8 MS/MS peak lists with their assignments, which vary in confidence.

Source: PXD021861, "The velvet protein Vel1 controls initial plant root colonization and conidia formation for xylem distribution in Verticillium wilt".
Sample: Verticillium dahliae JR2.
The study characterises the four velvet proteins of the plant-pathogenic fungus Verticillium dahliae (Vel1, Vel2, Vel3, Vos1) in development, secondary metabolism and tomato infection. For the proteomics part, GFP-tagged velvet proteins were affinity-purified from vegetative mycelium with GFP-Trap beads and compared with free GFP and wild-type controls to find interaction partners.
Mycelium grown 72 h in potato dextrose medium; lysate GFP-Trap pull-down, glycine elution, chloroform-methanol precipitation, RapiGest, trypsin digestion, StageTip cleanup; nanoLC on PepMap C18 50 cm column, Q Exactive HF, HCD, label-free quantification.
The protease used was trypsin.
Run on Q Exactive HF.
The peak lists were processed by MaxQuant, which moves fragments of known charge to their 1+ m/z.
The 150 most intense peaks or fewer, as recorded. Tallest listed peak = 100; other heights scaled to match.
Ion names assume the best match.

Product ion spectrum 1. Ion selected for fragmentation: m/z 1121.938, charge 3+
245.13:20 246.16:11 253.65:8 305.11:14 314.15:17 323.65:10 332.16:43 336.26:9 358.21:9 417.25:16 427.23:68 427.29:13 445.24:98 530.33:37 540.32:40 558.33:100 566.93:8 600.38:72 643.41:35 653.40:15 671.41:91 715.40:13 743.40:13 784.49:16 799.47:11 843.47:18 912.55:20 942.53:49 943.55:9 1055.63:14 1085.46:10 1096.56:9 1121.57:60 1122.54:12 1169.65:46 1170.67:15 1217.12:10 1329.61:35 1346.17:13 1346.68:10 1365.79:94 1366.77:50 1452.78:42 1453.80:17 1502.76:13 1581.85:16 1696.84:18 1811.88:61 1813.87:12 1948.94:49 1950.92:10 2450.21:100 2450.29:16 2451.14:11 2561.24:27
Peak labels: 245.13 [internal-PF], 246.16 [y2], 314.15 [internal-PFS-H2O], 332.16 [internal-PFS], 358.21 [b3], 417.25 [a4], 427.23 [b4-H2O], 427.29 [internal-SLII], 445.24 [b4], 530.33 [a5], 540.32 [b5-H2O], 558.33 [b5], 600.38 [y5], 643.41 [a6], 653.40 [b6-H2O], 671.41 [b6], 715.40 [y6], 784.49 [b7], 843.47 [y7], 912.55 [b8], 942.53 [y8], 1055.63 [y9], 1169.65 [y10], 1217.12 [y22-NH3^2], 1346.17 [y24^2], 1365.79 [y12], 1452.78 [y13], 1502.76 [y27^2], 1581.85 [y14], 1811.88 [y16], 1948.94 [y17], 2450.21 [y22], 2561.24 [y23-NH3]
Best match: LPFSLIIQPYGALHDDESPVNIVQDQIIAR isolated at M+2
Match confidence: 99%
Chemical formula: C153H241N39O46; Matched intensity: 78%; Backbone bonds with an ion: 18 of 29; Organism: Verticillium dahliae

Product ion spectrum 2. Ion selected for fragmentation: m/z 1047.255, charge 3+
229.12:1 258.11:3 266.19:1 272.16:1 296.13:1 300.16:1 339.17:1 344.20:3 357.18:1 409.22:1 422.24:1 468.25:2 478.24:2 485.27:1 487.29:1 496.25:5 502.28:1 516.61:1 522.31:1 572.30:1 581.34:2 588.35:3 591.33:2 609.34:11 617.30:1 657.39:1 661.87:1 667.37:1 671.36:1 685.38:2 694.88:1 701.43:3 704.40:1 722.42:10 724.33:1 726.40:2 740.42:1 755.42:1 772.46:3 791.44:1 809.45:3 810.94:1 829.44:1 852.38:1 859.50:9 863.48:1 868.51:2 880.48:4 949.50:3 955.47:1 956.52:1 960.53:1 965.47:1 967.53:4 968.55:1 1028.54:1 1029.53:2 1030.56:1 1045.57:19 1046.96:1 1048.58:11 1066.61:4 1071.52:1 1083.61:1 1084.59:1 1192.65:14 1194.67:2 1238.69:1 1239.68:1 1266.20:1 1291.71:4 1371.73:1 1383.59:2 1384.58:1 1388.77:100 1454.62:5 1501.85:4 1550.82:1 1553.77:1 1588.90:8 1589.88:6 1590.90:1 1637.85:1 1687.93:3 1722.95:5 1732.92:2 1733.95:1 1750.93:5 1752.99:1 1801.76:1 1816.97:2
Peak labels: 229.12 [internal-EV], 258.11 [internal-QE], 272.16 [b3], 296.13 [internal-ASH], 344.20 [internal-PVF], 357.18 [internal-QEV], 409.22 [internal-ASHI], 468.25 [a5], 478.24 [b5-H2O], 485.27 [internal-VKQE], 487.29 [y4], 496.25 [b5], 581.34 [a6], 588.35 [y5], 591.33 [b6-H2O], 609.34 [b6], 661.87 [b13^2], 694.88 [y12^2], 701.43 [y6], 704.40 [b7-H2O], 722.42 [b7], 726.40 [b14^2], 772.46 [y7], 791.44 [b8-H2O], 809.45 [b8], 810.94 [b16-NH3^2], 859.50 [y8], 880.48 [b9], 949.50 [b10-H2O], 967.53 [b10], 1028.54 [y9-NH3], 1045.57 [y9], 1066.61 [b11], 1192.65 [y10], 1194.67 [b12], 1291.71 [y11], 1371.73 [y12-NH3], 1388.77 [y12], 1501.85 [y13], 1588.90 [y14], 1687.93 [y15], 1732.92 [b17-H2O], 1733.95 [b17-NH3], 1816.97 [y16]
Best match: TVASHIISASVKQEVSIPVFWSALTAQLR isolated at M+1
Match confidence: 99%
Chemical formula: C143H232N38O41; Matched intensity: 79%; Backbone bonds with an ion: 22 of 28

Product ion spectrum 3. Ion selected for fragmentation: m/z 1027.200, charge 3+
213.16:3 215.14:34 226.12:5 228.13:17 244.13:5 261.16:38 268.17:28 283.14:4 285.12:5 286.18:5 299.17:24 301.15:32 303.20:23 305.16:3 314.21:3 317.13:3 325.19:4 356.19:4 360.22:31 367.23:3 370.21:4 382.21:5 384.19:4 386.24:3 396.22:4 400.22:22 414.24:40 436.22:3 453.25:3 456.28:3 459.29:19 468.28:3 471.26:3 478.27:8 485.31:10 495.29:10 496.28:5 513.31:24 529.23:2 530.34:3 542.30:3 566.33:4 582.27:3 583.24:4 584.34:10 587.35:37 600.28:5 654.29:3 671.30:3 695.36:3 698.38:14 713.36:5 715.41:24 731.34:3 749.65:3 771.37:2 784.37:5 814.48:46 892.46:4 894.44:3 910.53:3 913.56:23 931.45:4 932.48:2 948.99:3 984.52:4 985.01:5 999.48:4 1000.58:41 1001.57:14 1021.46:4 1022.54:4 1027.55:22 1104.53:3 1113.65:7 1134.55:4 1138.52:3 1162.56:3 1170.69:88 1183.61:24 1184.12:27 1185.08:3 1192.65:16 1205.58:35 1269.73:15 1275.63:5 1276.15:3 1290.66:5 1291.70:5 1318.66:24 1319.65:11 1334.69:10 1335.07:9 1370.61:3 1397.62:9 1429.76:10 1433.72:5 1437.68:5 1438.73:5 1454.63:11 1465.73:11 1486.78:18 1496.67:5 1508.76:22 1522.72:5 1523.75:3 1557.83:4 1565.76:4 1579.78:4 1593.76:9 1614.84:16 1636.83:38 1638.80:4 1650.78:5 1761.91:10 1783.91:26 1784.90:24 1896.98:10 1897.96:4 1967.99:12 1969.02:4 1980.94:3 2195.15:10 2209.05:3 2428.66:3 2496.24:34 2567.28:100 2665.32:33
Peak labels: no assignments
Best match: unidentified

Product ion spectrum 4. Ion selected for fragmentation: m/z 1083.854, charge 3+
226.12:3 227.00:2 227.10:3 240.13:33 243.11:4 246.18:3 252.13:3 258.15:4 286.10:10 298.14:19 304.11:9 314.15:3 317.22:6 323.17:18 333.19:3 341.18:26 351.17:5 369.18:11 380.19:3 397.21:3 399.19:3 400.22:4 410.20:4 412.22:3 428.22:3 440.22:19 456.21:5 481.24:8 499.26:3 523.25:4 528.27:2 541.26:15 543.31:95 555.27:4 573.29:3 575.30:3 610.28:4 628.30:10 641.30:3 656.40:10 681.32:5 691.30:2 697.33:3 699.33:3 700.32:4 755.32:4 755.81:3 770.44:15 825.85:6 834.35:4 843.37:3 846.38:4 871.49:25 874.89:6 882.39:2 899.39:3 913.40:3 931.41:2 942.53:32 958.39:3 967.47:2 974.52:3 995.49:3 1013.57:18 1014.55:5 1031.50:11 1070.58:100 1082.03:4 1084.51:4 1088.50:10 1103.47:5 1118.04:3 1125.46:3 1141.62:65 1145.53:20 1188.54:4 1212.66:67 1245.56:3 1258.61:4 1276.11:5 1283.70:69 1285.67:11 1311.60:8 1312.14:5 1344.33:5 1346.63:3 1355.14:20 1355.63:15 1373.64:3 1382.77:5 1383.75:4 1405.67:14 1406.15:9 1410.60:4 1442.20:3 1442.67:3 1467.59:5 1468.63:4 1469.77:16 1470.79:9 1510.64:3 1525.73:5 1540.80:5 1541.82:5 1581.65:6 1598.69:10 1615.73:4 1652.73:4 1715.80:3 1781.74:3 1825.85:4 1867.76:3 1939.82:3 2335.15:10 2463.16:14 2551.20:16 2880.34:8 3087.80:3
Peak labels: 227.10 [internal-EP], 240.13 [internal-PAA], 243.11 [internal-NQ], 246.18 [y2], 258.15 [internal-ASV], 298.14 [b3], 314.15 [internal-ANQ], 317.22 [y3], 341.18 [a4], 351.17 [b4-H2O], 369.18 [b4], 400.22 [internal-ATNL], 412.22 [a5], 440.22 [b5], 523.25 [b6-H2O], 541.26 [b6], 543.31 [y5], 610.28 [b7-H2O], 628.30 [b7], 656.40 [y6], 681.32 [b8-H2O], 699.33 [b8], 770.44 [y7], 871.49 [y8], 942.53 [y9], 1013.57 [y10], 1031.50 [y22^2], 1070.58 [y11], 1082.03 [y23^2], 1141.62 [y12], 1188.54 [b13], 1212.66 [y13], 1276.11 [y27^2], 1283.70 [y14], 1346.63 [y29-NH3^2], 1355.14 [y29^2], 1382.77 [y15], 1405.67 [y30^2], 1469.77 [y16], 1540.80 [y17], 1581.65 [b17], 1867.76 [b20], 2335.15 [y25], 2551.20 [y27]
Best match: AEPAATSASETATDAANQASVAAAGAATNLPEAVK with a sodium ion in place of a proton (+21.982 Da) (unlocalised)
Match confidence: 90%

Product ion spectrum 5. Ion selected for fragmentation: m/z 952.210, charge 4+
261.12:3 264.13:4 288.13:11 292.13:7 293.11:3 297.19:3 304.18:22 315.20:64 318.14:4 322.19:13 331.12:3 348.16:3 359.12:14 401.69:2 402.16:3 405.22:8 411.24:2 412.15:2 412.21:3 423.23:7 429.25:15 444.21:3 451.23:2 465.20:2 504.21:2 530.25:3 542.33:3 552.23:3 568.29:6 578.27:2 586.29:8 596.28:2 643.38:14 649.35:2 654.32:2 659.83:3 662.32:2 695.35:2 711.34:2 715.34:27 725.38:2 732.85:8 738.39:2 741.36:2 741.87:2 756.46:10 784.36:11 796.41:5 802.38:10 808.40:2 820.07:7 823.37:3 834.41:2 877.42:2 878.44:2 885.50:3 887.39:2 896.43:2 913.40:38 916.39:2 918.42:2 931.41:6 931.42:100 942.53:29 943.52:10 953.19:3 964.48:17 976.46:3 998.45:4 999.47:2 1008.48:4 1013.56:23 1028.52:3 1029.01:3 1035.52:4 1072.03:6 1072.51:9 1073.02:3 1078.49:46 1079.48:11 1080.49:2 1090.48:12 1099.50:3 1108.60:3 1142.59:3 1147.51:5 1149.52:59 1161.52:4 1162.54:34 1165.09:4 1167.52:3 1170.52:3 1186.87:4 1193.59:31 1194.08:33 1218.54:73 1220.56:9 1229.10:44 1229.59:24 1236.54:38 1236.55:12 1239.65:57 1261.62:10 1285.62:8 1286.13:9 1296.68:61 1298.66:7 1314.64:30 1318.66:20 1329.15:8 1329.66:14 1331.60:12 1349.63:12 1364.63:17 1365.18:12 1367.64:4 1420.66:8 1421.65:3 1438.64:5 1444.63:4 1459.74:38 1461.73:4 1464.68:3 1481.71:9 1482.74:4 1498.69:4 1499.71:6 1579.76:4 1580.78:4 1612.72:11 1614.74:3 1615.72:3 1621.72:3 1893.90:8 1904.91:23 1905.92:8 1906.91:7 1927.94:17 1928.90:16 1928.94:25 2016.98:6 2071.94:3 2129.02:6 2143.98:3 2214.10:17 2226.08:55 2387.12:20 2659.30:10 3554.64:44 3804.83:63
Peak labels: 261.12 [internal-PY], 293.11 [internal-YE], 297.19 [y3-H2O], 304.18 [b3-H2O], 315.20 [y3], 318.14 [internal-YGP], 322.19 [b3], 331.12 [internal-GDAS], 348.16 [internal-EFA], 401.69 [b7^2], 405.22 [b4-H2O], 412.21 [y4-NH3], 423.23 [b4], 429.25 [y4], 465.20 [internal-ATYE], 542.33 [y5], 568.29 [b5-H2O], 586.29 [b5], 643.38 [y6], 659.83 [y13^2], 715.34 [b6], 732.85 [y14-NH3^2], 741.36 [y14^2], 741.87 [y14^2 isotope], 756.46 [y7], 784.36 [b7-H2O], 802.38 [b7], 823.37 [b16-H2O^2], 834.41 [y16^2], 885.50 [y8], 913.40 [b8-H2O], 931.42 [b8], 942.53 [y9], 964.48 [y18^2], 1013.56 [y10], 1028.52 [y19^2], 1072.03 [y20^2], 1078.49 [b9], 1149.52 [b10], 1165.09 [y22^2], 1193.59 [y23^2], 1218.54 [b11-H2O], 1220.56 [b35^3], 1229.10 [y24^2], 1236.55 [b11], 1261.62 [y12], 1285.62 [y25^2], 1286.13 [y25^2 isotope], 1318.66 [y13], 1329.15 [y26^2], 1349.63 [b12], 1420.66 [b13], 1421.65 [b13 isotope], 1464.68 [y14-NH3], 1481.71 [y14], 1927.94 [y18], 1928.94 [y18 isotope], 2214.10 [y21]
Best match: HIATYESEFASLAGDASKPYSVYGPEAGELTLNPAK with a sodium ion in place of a proton (+21.982 Da) (unlocalised)
Match confidence: 90%
Organism: Verticillium dahliae

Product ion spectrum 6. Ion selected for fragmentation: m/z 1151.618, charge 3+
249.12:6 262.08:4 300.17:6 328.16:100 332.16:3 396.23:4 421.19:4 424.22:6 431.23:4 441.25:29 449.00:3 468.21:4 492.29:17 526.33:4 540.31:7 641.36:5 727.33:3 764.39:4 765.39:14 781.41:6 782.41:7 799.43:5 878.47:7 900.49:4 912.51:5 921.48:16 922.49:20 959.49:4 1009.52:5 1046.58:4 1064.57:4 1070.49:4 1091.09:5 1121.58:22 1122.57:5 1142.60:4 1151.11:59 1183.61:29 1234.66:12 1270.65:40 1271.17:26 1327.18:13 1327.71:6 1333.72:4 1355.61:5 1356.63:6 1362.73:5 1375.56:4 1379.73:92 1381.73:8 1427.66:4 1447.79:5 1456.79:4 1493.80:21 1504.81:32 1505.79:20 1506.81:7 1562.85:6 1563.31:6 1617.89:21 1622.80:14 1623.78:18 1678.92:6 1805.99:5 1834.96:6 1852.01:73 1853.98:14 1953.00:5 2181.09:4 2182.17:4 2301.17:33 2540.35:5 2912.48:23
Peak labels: 300.17 [a3], 328.16 [b3], 424.22 [b4-NH3], 431.23 [y8-NH3^2], 441.25 [b4], 492.29 [y4], 540.31 [b5], 641.36 [b6], 765.39 [y7], 781.41 [b8-H2O], 782.41 [b8-NH3], 799.43 [b8], 878.47 [y8], 912.51 [b9], 1046.58 [y10-H2O], 1064.57 [y10], 1091.09 [y21^2], 1121.58 [y11], 1234.66 [y12], 1270.65 [y24^2], 1327.18 [y25^2], 1333.72 [y13], 1362.73 [y26^2], 1447.79 [y14], 1456.79 [y28^2], 1504.81 [y15], 1562.85 [y30^2], 1617.89 [y16], 1834.96 [b17], 1852.01 [y18], 2540.35 [y24], 2912.48 [y28]
Best match: NNVLVTSALPYVNNTPHLGNVIGSVLSADVFAR isolated at M+1
Match confidence: 99%
Chemical formula: C154H247N43O47; Matched intensity: 50%; Backbone bonds with an ion: 19 of 32

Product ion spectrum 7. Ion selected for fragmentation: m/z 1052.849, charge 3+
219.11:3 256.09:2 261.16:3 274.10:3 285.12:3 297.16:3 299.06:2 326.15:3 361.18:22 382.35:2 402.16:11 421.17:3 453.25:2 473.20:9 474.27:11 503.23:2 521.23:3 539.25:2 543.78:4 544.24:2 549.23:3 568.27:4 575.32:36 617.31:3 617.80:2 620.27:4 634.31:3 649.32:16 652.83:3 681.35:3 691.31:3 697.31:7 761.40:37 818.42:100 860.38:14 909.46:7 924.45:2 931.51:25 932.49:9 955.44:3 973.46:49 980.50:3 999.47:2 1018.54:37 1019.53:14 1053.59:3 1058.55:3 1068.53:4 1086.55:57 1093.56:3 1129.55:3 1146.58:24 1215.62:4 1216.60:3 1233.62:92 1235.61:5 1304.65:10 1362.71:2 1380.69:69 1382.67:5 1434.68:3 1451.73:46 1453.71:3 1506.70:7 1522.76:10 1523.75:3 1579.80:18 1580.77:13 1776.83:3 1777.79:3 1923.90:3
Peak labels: 219.11 [internal-FA], 256.09 [internal-ASD-H2O], 261.16 [internal-LF], 274.10 [internal-ASD], 361.18 [y3], 421.17 [internal-FASD], 453.25 [b5], 474.27 [y4], 543.78 [b10^2], 568.27 [b6], 575.32 [y5], 617.31 [b11^2], 652.83 [b12^2], 697.31 [b7], 761.40 [y6], 818.42 [y7], 860.38 [b8], 931.51 [y8], 955.44 [b9-H2O], 973.46 [b9], 1018.54 [y9], 1058.55 [a10], 1068.53 [b10-H2O], 1086.55 [b10], 1129.55 [y10-NH3], 1146.58 [y10], 1215.62 [b11-H2O], 1216.60 [b11-NH3], 1233.62 [b11], 1304.65 [b12], 1380.69 [y12], 1434.68 [y13-NH3], 1451.73 [y13], 1506.70 [b14], 1522.76 [y14], 1579.80 [y15], 1776.83 [b18], 1923.90 [b19]
Best match: AN[Ammonia-loss]GVKDEYILFASDAGAAFSQSIGWTLGER
Match confidence: 70%

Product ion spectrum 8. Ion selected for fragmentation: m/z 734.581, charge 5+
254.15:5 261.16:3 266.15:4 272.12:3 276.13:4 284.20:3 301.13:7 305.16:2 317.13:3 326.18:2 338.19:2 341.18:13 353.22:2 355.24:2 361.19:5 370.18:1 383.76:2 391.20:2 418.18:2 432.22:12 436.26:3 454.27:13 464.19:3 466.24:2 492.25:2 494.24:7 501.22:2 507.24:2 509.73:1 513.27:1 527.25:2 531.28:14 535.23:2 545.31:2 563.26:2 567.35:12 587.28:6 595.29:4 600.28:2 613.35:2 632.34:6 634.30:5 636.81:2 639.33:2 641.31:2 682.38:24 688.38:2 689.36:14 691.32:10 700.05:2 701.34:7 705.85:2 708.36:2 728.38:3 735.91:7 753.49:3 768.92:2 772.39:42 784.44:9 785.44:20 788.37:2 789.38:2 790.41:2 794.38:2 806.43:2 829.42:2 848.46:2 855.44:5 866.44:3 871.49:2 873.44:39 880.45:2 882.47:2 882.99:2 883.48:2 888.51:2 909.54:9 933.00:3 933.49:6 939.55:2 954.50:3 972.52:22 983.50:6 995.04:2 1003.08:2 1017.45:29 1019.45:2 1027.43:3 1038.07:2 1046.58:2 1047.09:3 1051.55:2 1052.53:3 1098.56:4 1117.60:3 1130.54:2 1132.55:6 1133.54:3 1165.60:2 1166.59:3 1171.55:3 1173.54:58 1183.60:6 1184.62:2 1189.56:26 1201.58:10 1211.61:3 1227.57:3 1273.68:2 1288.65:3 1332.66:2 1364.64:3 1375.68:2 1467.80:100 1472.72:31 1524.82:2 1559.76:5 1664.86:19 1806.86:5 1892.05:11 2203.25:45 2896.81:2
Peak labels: 361.19 [y3], 432.22 [y4], 545.31 [y5], 632.34 [y6], 689.36 [y7], 772.39 [y8-H2O], 789.38 [y15^2], 790.41 [y8], 909.54 [b8], 1003.08 [b18^2], 1038.07 [b19-NH3^2], 1046.58 [b19^2], 1047.09 [b19^2 isotope], 1165.60 [b33^3], 1288.65 [y24^2], 1375.68 [y13-H2O], 1559.76 [y15-H2O], 1892.05 [b17]
Best match: KVPDKLIDPSSVSHIFQLSPSVGC[Carbamidomethyl]VM[Carbamidomethyl]TGSIADAR
Match confidence: 35%